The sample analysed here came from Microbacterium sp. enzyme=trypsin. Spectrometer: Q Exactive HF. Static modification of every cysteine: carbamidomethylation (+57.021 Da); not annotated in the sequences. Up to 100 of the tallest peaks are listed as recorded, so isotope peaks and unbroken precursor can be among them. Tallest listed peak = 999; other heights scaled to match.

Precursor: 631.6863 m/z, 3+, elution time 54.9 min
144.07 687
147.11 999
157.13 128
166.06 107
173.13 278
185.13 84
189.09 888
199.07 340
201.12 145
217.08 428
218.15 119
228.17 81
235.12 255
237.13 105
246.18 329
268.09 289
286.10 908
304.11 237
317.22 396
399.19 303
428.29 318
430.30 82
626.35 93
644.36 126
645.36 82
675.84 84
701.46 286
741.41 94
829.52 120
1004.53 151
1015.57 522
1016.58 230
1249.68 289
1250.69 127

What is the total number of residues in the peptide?
The peptide has 18 residues.

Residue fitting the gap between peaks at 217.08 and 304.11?
For a gap of 87.03, the match is serine (S), with residue mass 87.03.

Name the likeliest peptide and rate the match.
DTSLKVPHGEQGTIIAVK - 99%

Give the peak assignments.
* 147.11 = y1
* 157.13 = int(IA-CO)
* 173.13 = int(SL-CO)
* 185.13 = int(IA)
* 189.09 = a2
* 199.07 = b2-H2O
* 201.12 = int(SL)
* 217.08 = b2
* 228.17 = y2-H2O
* 235.12 = int(PH)
* 246.18 = y2
* 286.10 = b3-H2O
* 304.11 = b3
* 317.22 = y3
* 399.19 = b4-H2O
* 428.29 = int(SLKV)
* 430.30 = y4
* 626.35 = b6-H2O
* 644.36 = b6
* 645.36 = b6 13C
* 675.84 = b13²⁺
* 701.46 = y7
* 741.41 = b7
* 829.52 = y8
* 1015.57 = y10
* 1016.58 = y10 13C
* 1249.68 = y12
* 1250.69 = y12 13C

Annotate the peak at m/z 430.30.
m/z 430.30 is assigned as y4, that is, the last 4 residues (IAVK), charge 1+.

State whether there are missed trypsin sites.
Cleavage was missed after K5, for a total of 1.

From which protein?
DNA-directed RNA polymerase subunit beta (rpoB, A0A2T7WJE0, Microbacterium testaceum), residues 824 to 841 (other genes whose proteins hold it: 2).

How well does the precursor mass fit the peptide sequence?
The computed m/z is 631.6862; the error is therefore +0.2 ppm.